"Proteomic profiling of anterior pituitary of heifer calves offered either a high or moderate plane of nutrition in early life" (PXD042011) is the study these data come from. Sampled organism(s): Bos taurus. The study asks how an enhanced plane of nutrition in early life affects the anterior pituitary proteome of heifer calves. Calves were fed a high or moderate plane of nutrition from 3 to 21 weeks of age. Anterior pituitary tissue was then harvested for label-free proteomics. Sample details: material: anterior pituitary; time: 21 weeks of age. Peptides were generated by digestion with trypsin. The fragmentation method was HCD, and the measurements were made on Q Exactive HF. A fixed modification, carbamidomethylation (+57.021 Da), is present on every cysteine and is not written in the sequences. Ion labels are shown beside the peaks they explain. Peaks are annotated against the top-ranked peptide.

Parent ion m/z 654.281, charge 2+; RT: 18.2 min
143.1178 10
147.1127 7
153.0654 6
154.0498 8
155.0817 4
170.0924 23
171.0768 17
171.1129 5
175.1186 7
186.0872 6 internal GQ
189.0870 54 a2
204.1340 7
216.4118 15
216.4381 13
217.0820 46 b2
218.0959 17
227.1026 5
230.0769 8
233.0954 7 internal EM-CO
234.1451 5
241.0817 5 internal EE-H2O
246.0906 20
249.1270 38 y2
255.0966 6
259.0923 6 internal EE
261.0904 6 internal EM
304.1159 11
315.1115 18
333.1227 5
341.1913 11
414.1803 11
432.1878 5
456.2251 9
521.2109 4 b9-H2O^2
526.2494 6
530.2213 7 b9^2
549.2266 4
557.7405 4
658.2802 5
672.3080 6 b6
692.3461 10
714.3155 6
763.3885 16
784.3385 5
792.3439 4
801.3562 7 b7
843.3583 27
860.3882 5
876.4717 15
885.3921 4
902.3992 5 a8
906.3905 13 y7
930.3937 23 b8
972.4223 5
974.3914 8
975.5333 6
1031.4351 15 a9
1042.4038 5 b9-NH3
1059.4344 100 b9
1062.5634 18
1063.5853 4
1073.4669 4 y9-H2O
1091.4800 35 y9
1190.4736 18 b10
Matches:
1) SEGQNREEEMV (confidence 99%)
Mods: none
Chemical formula: C50H82N16O23S
Bond coverage: 7 of 10
Protein match: Secretogranin-1 (CHGB, P23389)
Protein positions: 146-156
Observed mass: 1306.547 Da
Specificity: one end was not made by the enzyme